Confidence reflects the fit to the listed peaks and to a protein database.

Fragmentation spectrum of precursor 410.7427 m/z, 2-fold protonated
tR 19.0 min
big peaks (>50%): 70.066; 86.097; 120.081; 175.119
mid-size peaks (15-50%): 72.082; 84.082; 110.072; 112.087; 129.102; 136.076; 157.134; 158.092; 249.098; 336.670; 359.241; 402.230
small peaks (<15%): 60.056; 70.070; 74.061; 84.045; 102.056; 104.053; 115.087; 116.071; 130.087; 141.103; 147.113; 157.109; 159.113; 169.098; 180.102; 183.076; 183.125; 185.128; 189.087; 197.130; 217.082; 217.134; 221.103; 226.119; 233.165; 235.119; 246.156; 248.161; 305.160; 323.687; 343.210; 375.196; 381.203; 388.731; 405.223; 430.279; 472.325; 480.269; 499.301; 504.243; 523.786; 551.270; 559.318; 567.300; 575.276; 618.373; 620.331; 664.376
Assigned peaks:
mz,ion
175.119,y1
664.376,y6
499.301,b5
323.687,b6++
157.109,y1-H2O
158.092,y1-NH3
305.160,y2-NH3
405.223,y3-H2O
402.230,p-NH3++
74.061,immonium T
86.097,immonium L/I
112.087,immonium R-NH3
120.081,immonium F
Peptide call: RAGITFR [fairly high, 90%]
Modified residues: none
Error: -0.8 ppm
Matched intensity: 38%
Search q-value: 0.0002
Protein's organism: Frankia alni

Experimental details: The sample was taken from Frankia alni ACN14a. Conditions of this sample: strain: ACN14a. The sample was digested using trypsin. Spectra from Q Exactive.